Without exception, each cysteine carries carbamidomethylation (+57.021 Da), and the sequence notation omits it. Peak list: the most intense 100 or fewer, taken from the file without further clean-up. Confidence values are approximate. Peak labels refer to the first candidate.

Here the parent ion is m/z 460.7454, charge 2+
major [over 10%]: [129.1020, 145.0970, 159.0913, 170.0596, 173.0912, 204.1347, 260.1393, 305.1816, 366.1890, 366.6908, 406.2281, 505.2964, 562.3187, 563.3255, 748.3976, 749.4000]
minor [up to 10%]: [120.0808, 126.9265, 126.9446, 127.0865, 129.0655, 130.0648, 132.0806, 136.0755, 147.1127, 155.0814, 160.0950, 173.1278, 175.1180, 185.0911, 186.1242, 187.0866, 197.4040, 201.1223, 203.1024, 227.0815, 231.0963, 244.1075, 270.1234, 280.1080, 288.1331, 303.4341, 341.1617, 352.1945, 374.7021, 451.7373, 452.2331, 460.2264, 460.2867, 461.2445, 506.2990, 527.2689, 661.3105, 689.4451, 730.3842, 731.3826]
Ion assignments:
562.32 y6+
159.09 imm W
748.40 y7+
366.19 y7-NH3++
145.10 a2+
173.09 b2+
406.23 y4+
305.18 y3+
749.40 y7+ 13C
129.10 y1-H2O+
366.69 y7-NH3++ 13C
563.33 y6+ 13C
505.30 y5+
204.13 y2+
260.14 internal TW-CO
244.11 internal WG
374.70 y7++
147.11 y1+
203.10 internal TT
288.13 internal TW
451.74 parent-H2O++
270.12 internal TW-H2O
173.13 internal VT-CO
185.09 internal TT-H2O
160.10 imm W 13C
730.38 y7-H2O+
155.08 b2-H2O+
186.12 y2-H2O+
506.30 y5+ 13C
341.16 b3-H2O+
201.12 internal VT
452.23 parent-NH3++
731.38 y7-H2O+ 13C
Sequence: ATWGVTTGK
Reliability: almost certain
Modified residues: none
Elemental formula: C41H65N11O13
Matched intensity: 85%
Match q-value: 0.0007
From protein: Heterogeneous nuclear ribonucleoprotein U-like protein 1 (Hnrnpul1, A0A2B4S4D9)
Location: 253-261
Precursor neutral mass: 919.476 Da
Stretches of unproven order: A1-T2

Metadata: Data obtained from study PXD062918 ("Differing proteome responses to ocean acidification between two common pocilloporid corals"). Sample: Stylophora pistillata. The sample: material: whole body tissue; treatment: seawater pCO2 ~940 ppm; time: 62 days; medium: seawater at 28 C; method: Q Exactive HF, label-free. Proteins were proteolysed with trypsin. Fragmentation | HCD.